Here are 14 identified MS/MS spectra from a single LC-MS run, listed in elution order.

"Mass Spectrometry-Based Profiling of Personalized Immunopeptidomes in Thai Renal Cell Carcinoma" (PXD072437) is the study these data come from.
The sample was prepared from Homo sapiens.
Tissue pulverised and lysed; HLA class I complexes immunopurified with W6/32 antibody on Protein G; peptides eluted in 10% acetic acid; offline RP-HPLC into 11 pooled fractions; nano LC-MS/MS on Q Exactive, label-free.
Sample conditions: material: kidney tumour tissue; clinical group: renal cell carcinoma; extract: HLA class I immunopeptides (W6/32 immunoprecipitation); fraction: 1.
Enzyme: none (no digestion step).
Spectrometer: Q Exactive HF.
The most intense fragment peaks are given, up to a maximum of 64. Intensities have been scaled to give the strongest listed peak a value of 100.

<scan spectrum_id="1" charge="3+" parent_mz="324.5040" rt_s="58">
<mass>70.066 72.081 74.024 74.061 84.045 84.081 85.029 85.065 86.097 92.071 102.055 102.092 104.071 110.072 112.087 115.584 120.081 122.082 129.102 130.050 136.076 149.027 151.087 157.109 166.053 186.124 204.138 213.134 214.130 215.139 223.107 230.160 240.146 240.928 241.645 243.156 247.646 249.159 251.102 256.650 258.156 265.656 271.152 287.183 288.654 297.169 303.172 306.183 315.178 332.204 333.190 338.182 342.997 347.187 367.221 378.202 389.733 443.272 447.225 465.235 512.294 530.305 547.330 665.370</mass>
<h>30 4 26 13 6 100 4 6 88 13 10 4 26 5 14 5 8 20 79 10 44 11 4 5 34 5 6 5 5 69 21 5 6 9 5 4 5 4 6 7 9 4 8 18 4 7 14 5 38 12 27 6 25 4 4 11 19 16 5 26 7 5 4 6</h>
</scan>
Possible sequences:
1. RTGKSYLM(ox) (99%)
Cleavages seen: 6 of 7
Measured neutral mass: 970.490 Da
Annotation: 74.061 is Imm-T; 84.081 is Imm-K-NH3; 86.097 is Imm-L/I; 102.055 is y1-CH4SO+; 112.087 is Imm-R-NH3; 136.076 is Imm-Y; 166.053 is y1+; 213.134 is b4-H2O++; 215.139 is y2-CH4SO+; 230.160 is a2+; 240.146 is b2-H2O+; 256.650 is b5-H2O++; 258.156 is b2+; 265.656 is b5++; 287.183 is a3+; 297.169 is b3-H2O+; 303.172 is prec-CH4SO+++; 315.178 is b3+; 338.182 is b6-H2O++; 347.187 is b6++; 378.202 is y3-CH4SO+; 443.272 is b4+; 465.235 is y4-CH4SO+; 512.294 is b5-H2O+; 530.305 is b5+

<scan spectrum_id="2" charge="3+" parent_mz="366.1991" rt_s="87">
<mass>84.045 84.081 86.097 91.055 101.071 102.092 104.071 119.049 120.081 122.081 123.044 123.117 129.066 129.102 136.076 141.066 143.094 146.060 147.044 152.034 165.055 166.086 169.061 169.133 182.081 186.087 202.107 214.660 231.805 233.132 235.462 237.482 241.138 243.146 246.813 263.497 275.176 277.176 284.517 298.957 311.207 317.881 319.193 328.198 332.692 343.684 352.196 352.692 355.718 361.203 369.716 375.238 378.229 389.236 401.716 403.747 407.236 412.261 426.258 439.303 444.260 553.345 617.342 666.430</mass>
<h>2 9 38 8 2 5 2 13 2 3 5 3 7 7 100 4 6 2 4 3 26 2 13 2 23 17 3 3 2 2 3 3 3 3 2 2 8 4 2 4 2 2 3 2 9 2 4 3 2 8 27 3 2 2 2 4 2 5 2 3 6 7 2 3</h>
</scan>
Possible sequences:
1. GQNKKVM(ox)IY (95%)
Cleavages seen: 4 of 8
Measured neutral mass: 1095.575 Da
Annotation: 84.045 is Imm-Q-NH3; 84.081 is Imm-K-NH3; 86.097 is Imm-L/I; 101.071 is Imm-Q; 136.076 is Imm-Y; 169.061 is b2-NH3+; 182.081 is y1+; 186.087 is b2+; 243.146 is int NK; 319.193 is b6-H2O++; 328.198 is b6++; 401.716 is b7++

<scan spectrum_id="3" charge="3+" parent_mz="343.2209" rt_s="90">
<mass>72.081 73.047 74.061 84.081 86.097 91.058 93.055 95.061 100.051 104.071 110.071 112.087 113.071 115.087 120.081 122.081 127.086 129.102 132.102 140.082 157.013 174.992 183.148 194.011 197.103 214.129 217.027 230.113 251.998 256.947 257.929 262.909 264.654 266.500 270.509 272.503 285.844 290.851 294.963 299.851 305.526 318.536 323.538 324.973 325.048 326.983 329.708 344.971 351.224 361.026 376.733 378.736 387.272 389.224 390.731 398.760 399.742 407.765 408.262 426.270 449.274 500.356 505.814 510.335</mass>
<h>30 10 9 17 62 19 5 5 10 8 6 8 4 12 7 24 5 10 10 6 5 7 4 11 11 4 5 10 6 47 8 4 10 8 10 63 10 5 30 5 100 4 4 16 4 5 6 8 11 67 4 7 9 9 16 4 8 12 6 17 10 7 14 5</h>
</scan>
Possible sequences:
1. GRTGRIRVL (85%)
2. something unlisted (15%)
Cleavages seen: 4 of 8
Protein: Dystrophin (DMD, P11532)
Measured neutral mass: 1026.641 Da
Annotation: 72.081 is Imm-V; 74.061 is Imm-T; 86.097 is Imm-L/I; 112.087 is Imm-R-NH3; 132.102 is y1+; 197.103 is b2-NH3+; 214.129 is b2+; 264.654 is b5++; 387.272 is y3+; 390.731 is b7-NH3++; 398.760 is y7-H2O++; 407.765 is y7++; 500.356 is y4+

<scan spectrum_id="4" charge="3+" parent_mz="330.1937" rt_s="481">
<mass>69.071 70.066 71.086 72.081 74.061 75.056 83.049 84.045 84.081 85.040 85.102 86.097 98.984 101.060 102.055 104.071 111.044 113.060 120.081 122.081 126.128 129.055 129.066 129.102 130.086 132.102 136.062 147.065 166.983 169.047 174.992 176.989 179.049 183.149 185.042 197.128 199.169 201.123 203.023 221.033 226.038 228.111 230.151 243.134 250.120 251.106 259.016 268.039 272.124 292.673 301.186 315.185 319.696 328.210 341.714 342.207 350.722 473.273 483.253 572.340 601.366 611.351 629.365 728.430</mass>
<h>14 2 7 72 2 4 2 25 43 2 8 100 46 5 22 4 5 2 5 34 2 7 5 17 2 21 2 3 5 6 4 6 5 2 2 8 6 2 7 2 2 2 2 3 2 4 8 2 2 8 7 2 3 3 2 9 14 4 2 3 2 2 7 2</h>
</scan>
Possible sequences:
1. KTKDGVVEI (98%)
Cleavages seen: 5 of 8
Protein: Heat shock protein beta-1 (HSPB1, P04792)
Measured neutral mass: 987.559 Da
Annotation: 72.081 is Imm-V; 74.061 is Imm-T; 84.045 is Imm-E-H2O; 84.081 is Imm-K-NH3; 86.097 is Imm-L/I; 102.055 is Imm-E; 132.102 is y1+; 230.151 is b2+; 243.134 is y2-H2O+; 272.124 is int DGV; 315.185 is b6++; 473.273 is b4+; 601.366 is a6+; 611.351 is b6-H2O+; 629.365 is b6+; 728.430 is b7+

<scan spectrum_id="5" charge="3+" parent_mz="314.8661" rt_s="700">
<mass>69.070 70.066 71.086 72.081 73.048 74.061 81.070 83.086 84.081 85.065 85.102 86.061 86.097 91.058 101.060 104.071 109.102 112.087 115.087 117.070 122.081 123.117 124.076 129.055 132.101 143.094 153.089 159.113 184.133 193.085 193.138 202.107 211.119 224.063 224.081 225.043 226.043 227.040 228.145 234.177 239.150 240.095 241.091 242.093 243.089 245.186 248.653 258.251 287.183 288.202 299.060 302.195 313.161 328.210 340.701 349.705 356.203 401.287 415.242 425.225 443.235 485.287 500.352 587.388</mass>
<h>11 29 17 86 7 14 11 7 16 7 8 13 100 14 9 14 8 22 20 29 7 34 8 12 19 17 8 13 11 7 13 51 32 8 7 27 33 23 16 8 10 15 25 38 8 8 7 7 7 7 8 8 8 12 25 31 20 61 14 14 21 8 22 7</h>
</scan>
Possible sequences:
1. ARAGSVRLI (99%)
Cleavages seen: 6 of 8
Protein: Twinfilin-2 (TWF2, Q6IBS0)
Measured neutral mass: 941.576 Da
Annotation: 72.081 is Imm-V; 86.097 is Imm-L/I; 112.087 is Imm-R-NH3; 132.101 is y1+; 211.119 is b2-NH3+; 228.145 is b2+; 245.186 is y2+; 328.210 is a4+; 340.701 is b7-H2O++; 349.705 is b7++; 356.203 is b4+; 401.287 is y3+; 415.242 is a5+; 425.225 is b5-H2O+; 443.235 is b5+; 500.352 is y4+; 587.388 is y5+

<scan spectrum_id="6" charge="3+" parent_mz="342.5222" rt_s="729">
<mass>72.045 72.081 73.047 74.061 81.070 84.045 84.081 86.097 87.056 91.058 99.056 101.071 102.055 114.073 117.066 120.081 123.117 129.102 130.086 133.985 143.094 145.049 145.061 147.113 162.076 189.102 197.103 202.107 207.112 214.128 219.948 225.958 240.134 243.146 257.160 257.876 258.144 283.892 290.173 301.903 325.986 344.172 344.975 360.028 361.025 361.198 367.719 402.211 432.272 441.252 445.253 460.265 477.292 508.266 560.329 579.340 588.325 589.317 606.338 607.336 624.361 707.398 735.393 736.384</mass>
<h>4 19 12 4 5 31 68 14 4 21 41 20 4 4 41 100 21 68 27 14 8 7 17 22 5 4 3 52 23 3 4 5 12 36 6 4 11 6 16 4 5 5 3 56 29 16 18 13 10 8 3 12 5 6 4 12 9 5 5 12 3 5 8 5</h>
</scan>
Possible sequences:
1. GSFGRFVQK (90%)
Cleavages seen: 3 of 8
Protein: Cytoplasmic dynein 2 heavy chain 1 (DYNC2H1, Q8NCM8)
Measured neutral mass: 1024.545 Da
Annotation: 72.081 is Imm-V; 74.061 is y1++; 84.045 is Imm-Q-NH3; 84.081 is Imm-K-NH3; 101.071 is Imm-Q; 117.066 is a2+; 120.081 is Imm-F; 129.102 is y1-H2O+; 130.086 is y1-NH3+; 145.061 is b2+; 147.113 is y1+; 257.160 is y2-H2O+; 258.144 is y2-NH3+; 361.198 is int FGR; 367.719 is y6++; 441.252 is y7++; 460.265 is int GRFV; 508.266 is int FGRF

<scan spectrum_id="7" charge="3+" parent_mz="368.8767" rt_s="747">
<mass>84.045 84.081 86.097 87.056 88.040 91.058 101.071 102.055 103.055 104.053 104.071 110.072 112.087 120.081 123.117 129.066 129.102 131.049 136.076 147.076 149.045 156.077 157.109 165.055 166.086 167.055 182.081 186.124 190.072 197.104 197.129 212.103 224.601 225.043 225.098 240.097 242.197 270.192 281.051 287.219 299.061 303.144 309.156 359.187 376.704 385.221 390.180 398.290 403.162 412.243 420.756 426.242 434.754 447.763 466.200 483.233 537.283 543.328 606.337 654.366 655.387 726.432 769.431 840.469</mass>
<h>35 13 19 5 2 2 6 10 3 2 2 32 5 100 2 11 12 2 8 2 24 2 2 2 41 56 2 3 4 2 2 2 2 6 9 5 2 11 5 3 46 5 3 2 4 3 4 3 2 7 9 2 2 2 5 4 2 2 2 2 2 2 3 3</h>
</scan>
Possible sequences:
1. RLKEQNVAF (99%)
Cleavages seen: 6 of 8
Protein: Dihydropyrimidine dehydrogenase [NADP(+)] (DPYD, Q12882)
Measured neutral mass: 1103.608 Da
Annotation: 84.045 is Imm-E-H2O; 84.081 is Imm-K-NH3; 86.097 is Imm-L/I; 87.056 is Imm-N; 101.071 is Imm-Q; 102.055 is Imm-E; 112.087 is Imm-R-NH3; 120.081 is Imm-F; 166.086 is y1+; 242.197 is a2+; 270.192 is b2+; 376.704 is b6-NH3++; 385.221 is b6++; 398.290 is b3+; 426.242 is b7-NH3++; 434.754 is b7++; 655.387 is b5+; 769.431 is b6+

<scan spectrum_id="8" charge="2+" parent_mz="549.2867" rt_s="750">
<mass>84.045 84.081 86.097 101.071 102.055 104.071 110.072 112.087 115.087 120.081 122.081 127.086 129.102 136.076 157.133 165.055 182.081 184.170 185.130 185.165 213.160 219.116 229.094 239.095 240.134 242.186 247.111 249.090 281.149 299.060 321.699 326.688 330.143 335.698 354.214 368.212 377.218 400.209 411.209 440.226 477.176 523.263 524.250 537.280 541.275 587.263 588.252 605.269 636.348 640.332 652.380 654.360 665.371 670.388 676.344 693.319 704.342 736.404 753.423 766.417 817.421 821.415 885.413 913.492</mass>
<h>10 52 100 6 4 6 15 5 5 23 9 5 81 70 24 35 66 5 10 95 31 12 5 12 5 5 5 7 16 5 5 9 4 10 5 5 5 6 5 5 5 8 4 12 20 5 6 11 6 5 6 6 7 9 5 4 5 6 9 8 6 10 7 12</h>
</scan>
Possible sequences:
1. VLKNNTM(ox)VY (98%)
Cleavages seen: 4 of 8
Protein: Chaperone Ric-8B (RIC8B, Q9NVN3)
Measured neutral mass: 1096.559 Da
Annotation: 84.081 is Imm-K-NH3; 86.097 is Imm-L/I; 136.076 is Imm-Y; 182.081 is y1+; 185.165 is a2+; 213.160 is b2+; 219.116 is int M(ox)V-CO; 229.094 is int NN; 242.186 is int LK; 247.111 is int M(ox)V; 249.090 is int TM(ox); 281.149 is y2+; 330.143 is int NNT; 335.698 is b6++; 400.209 is b7-H2O++; 477.176 is int NNTM(ox); 652.380 is b6-H2O+; 670.388 is b6+; 693.319 is y6-CH4SO+; 753.423 is b7-CH4SO+; 817.421 is b7+; 821.415 is y7-CH4SO+; 885.413 is y7+

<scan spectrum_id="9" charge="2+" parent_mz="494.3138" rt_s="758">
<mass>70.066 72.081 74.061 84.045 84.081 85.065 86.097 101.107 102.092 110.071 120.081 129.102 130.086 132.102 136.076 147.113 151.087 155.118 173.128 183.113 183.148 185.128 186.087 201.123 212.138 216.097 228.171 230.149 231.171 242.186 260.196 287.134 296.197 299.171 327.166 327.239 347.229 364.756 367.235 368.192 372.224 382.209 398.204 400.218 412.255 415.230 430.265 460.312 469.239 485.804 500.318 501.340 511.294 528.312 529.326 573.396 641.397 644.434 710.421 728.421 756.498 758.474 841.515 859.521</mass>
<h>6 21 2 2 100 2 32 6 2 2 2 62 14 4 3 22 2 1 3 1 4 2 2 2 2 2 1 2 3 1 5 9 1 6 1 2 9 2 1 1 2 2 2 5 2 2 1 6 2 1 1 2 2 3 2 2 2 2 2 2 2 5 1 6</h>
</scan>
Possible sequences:
1. KVTVVNSIK (90%)
Cleavages seen: 5 of 8
Protein: Lebercilin-like protein (LCA5L, O95447)
Measured neutral mass: 986.613 Da
Annotation: 72.081 is Imm-V; 74.061 is Imm-T; 84.081 is Imm-K-NH3; 86.097 is Imm-L/I; 101.107 is a1+; 129.102 is y1-H2O+; 130.086 is y1-NH3+; 147.113 is y1+; 228.171 is b2+; 242.186 is y2-H2O+; 260.196 is y2+; 347.229 is y3+; 400.218 is int VVNS; 412.255 is b8-H2O++; 430.265 is y8++; 485.804 is prec-NH3++; 641.397 is b6+; 710.421 is b7-H2O+; 728.421 is b7+; 841.515 is b8+; 859.521 is y8+

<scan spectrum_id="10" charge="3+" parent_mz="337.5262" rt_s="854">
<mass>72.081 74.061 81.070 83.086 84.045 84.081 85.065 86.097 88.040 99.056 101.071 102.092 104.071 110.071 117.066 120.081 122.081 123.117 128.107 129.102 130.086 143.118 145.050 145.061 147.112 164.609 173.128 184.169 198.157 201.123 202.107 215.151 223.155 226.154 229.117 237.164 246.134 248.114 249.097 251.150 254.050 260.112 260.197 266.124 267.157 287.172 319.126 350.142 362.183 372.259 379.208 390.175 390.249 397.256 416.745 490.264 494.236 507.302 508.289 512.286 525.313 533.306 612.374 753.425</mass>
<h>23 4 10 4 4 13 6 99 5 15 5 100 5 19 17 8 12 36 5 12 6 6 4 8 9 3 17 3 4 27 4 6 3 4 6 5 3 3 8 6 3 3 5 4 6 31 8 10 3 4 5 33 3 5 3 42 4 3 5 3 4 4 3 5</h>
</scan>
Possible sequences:
1. GSIDIQHLK (99%)
Cleavages seen: 6 of 8
Protein: Cytoplasmic dynein 2 intermediate chain 1 (DYNC2I1, Q8WVS4)
Measured neutral mass: 1009.557 Da
Annotation: 74.061 is y1++; 84.045 is Imm-Q-NH3; 84.081 is Imm-K-NH3; 86.097 is Imm-L/I; 88.040 is Imm-D; 101.071 is Imm-Q; 110.071 is Imm-H; 117.066 is a2+; 129.102 is y1-H2O+; 130.086 is y1-NH3+; 145.061 is b2+; 147.112 is y1+; 260.197 is y2+; 379.208 is int IQH; 397.256 is y3+; 494.236 is int DIQH; 507.302 is y4-H2O+; 508.289 is y4-NH3+; 525.313 is y4+; 753.425 is y6+

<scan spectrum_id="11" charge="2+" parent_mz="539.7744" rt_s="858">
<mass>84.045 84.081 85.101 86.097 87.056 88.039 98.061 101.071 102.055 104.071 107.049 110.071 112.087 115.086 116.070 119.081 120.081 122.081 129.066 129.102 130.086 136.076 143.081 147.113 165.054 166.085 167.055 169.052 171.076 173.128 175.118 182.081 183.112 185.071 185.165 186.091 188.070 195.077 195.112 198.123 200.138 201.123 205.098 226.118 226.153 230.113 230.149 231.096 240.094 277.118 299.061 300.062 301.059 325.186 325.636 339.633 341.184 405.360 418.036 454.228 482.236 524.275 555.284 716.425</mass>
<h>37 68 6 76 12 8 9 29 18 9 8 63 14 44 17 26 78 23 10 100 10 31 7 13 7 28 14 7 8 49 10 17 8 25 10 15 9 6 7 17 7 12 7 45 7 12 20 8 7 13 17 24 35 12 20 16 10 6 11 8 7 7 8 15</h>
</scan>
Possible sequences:
1. PQVETKTEF (95%)
Cleavages seen: 5 of 8
Protein: Raftlin-2 (RFTN2, Q52LD8)
Measured neutral mass: 1077.534 Da
Annotation: 84.045 is Imm-E-H2O; 84.081 is Imm-K-NH3; 101.071 is Imm-Q; 102.055 is Imm-E; 120.081 is Imm-F; 166.085 is y1+; 198.123 is a2+; 226.118 is b2+; 277.118 is y2-H2O+; 325.186 is b3+; 454.228 is b4+; 482.236 is y8-H2O++; 524.275 is y4+

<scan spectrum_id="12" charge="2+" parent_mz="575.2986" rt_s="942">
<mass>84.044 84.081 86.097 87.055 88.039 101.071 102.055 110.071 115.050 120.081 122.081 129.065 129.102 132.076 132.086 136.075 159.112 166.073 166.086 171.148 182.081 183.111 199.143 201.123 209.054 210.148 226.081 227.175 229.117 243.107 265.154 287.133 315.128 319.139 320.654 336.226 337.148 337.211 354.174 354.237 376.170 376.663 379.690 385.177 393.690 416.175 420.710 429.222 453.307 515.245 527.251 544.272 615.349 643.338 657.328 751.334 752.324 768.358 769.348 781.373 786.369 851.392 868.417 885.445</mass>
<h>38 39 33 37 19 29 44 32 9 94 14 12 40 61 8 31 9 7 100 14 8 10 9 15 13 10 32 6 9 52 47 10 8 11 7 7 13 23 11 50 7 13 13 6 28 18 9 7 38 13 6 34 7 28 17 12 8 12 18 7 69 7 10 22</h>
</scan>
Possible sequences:
1. NQKTGQEVVF (99%)
Cleavages seen: 5 of 9
Protein: Dolichyl-diphosphooligosaccharide--protein glycosyltransferase subunit 2 (RPN2, P04844)
Measured neutral mass: 1148.583 Da
Annotation: 84.044 is Imm-E-H2O; 84.081 is Imm-K-NH3; 87.055 is a1+; 101.071 is Imm-Q; 102.055 is Imm-E; 120.081 is Imm-F; 166.086 is y1+; 226.081 is b2-NH3+; 243.107 is b2+; 265.154 is y2+; 287.133 is int TGQ; 315.128 is int GQE; 320.654 is b6-NH3++; 354.174 is b3-NH3+; 385.177 is b7-NH3++; 393.690 is b7++; 416.175 is int TGQE; 657.328 is b6+; 768.358 is b7-H2O+; 769.348 is b7-NH3+; 786.369 is b7+; 868.417 is b8-NH3+; 885.445 is b8+

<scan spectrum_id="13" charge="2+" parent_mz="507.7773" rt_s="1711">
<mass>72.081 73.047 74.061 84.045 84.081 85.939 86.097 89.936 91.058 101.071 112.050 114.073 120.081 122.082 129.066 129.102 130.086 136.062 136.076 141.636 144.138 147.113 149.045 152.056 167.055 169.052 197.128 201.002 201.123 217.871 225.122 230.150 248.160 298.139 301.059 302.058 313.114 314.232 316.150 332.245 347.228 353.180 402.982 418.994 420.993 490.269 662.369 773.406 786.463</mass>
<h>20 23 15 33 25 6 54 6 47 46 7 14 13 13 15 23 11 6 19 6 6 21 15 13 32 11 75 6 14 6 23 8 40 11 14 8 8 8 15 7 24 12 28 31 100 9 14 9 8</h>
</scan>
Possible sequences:
1. (pyro)-QIQDSIVTK (99%)
Cleavages seen: 5 of 8
Measured neutral mass: 1013.540 Da
Annotation: 72.081 is Imm-V; 74.061 is Imm-T; 84.045 is a1+; 84.081 is Imm-K-NH3; 86.097 is Imm-L/I; 101.071 is Imm-Q; 129.102 is y1-H2O+; 130.086 is y1-NH3+; 147.113 is y1+; 197.128 is a2+; 225.122 is b2+; 230.150 is y2-H2O+; 248.160 is y2+; 298.139 is int DSI-H2O; 316.150 is int DSI; 347.228 is y3+; 353.180 is b3+; 662.369 is y6+; 773.406 is y7-NH3+

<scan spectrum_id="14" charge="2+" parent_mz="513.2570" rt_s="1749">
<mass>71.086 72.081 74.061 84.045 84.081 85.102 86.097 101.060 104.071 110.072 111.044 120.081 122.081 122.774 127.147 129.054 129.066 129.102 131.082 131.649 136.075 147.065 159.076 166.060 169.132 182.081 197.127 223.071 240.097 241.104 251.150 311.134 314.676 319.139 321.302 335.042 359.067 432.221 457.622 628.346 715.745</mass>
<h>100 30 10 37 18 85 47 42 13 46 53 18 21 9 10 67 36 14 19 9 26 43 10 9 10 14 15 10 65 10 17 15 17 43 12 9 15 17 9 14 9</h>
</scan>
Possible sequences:
1. (pyro)-QQASPVIHY (99%)
Cleavages seen: 6 of 8
Protein: Nuclear factor of activated T-cells, cytoplasmic 2 (NFATC2, Q13469)
Measured neutral mass: 1024.499 Da
Annotation: 72.081 is Imm-V; 84.045 is a1+; 86.097 is Imm-L/I; 110.072 is Imm-H; 136.075 is Imm-Y; 182.081 is y1+; 223.071 is b2-NH3+; 240.097 is b2+; 311.134 is b3+; 314.676 is y5++; 319.139 is y2+; 432.221 is y3+; 628.346 is y5+